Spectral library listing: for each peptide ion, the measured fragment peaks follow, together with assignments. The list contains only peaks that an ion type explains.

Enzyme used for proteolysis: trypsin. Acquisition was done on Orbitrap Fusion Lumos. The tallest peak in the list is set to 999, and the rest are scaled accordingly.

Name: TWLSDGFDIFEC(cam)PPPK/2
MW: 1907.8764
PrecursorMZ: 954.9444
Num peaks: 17
120.081 70 imm(F)
159.091 64 imm(W)
195.112 50 int(PP)
244.165 153 y2
260.139 721 a2
288.134 892 b2
320.125 40 int(DGF)
341.217 460 y3
383.206 45 b3-H2O
401.217 89 b3
420.260 43 y4-H2O
438.270 999 y4
598.299 170 y5
727.346 70 y6
874.409 227 y7
1508.666 133 y13
1621.756 75 y14
Match confidence: very high, 99%

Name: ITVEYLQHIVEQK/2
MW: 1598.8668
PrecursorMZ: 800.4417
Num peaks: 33
129.102 301 y1-H2O
147.113 288 y1
173.128 371 int(TV-CO)
187.144 543 a2
197.128 638 b2-H2O
201.123 380 int(TV)
215.139 662 b2
229.117 333 int(VE)
257.160 304 y2-H2O
258.145 359 y2-NH3
275.171 301 y2
296.196 642 b3-H2O
330.164 300 int(TVE)
379.208 257 int(LQH)
386.203 507 y3-H2O
392.181 193 int(VEY)
404.212 353 y3
443.250 231 b4
503.282 610 y4
588.303 237 b5-H2O
616.367 364 y5
735.391 256 y12-NH3 2+
753.424 953 y6
864.460 449 y7-NH3
881.481 464 y7
984.511 516 b8
994.560 662 y8
1097.600 239 b9
1157.628 999 y9
1286.675 623 y10
1385.740 371 y11
1486.789 413 y12
1599.872 480 p
Match confidence: very high, 99%

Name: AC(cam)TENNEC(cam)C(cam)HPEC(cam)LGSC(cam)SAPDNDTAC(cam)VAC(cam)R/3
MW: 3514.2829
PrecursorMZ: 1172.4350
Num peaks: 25
133.043 67 imm(C(cam))
175.119 53 y1
204.081 24 a2
213.086 38 int(PD)
232.075 86 b2
318.121 30 y2-NH3
327.128 30 int(PDN)
331.145 26 int(C(cam)LG)
333.122 35 b3
335.150 49 y2
387.132 36 int(PEC(cam))
406.187 70 y3
442.157 93 int(PDND)
505.253 37 y4
631.250 39 y11-NH3 2+
665.287 68 y5
736.323 87 y6
837.369 258 y7
952.393 75 y8
1066.433 206 y9
1181.469 108 y10
1261.487 44 y11-NH3
1278.516 999 y11
1349.555 43 y12
1436.586 91 y13
Match confidence: very high, 99%